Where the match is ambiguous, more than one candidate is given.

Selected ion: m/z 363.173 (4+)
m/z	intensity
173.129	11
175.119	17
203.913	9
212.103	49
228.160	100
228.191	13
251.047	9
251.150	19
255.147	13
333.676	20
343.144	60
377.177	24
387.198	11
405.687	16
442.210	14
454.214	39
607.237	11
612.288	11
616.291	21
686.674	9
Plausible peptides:
1. PNMVTPGHAC[Carbamidomethyl]THK [99%]
Calculated mass: 1448.6653 Da
Share of listed intensity explained: 47%
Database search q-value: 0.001
Observed mass: 1448.663 Da
Residues whose order the peaks leave open: P1-N2, A9-K13
Peaks accounted for:
- 343.144: b3
- 212.103: b2
- 454.214: y8 2+
- 377.177: y6 2+
- 616.291: y5
- 405.687: y7 2+
- 442.210: b4

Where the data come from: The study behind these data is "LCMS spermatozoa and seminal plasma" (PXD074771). Sample organism: Equus caballus. The sample: material: spermatozoa (semen pellet). enzyme=trypsin. Measured on Q Exactive HF (HCD).